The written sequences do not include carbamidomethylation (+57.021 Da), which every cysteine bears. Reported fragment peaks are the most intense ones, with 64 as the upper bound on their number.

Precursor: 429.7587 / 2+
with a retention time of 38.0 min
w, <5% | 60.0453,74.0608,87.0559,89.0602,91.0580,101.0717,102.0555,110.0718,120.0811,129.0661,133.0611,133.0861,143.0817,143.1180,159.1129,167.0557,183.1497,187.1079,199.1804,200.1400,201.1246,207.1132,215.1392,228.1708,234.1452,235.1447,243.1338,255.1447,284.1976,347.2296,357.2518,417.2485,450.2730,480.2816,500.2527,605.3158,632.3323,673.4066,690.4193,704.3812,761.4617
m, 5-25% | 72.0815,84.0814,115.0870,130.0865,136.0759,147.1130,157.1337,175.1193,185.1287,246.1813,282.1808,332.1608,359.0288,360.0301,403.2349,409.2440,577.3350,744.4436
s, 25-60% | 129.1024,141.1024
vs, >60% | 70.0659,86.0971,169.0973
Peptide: PAIPAYVK [almost certain, 99%]
Modifications: none
Explained intensity: 78%
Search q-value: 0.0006
Termini: one end was not made by the enzyme
Order taken from the database: none
Fragment ions:
86.0971,Imm-L/I
70.0659,Imm-P
169.0973,b_2
129.1024,y_1-18
141.1024,a_2
332.1608,int(PAY)
147.1130,y_1
72.0815,Imm-V
246.1813,y_2
577.3350,y_5
84.0814,Imm-K-17
185.1287,int(AI)
130.0865,y_1-17
157.1337,int(AI-28)
136.0759,Imm-Y
409.2440,y_3
282.1808,b_3
228.1708,y_2-18
480.2816,y_4
761.4617,y_7
690.4193,y_6
450.2730,b_5

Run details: The protease here was trypsin. The instrument was Q Exactive, and the fragmentation method was HCD.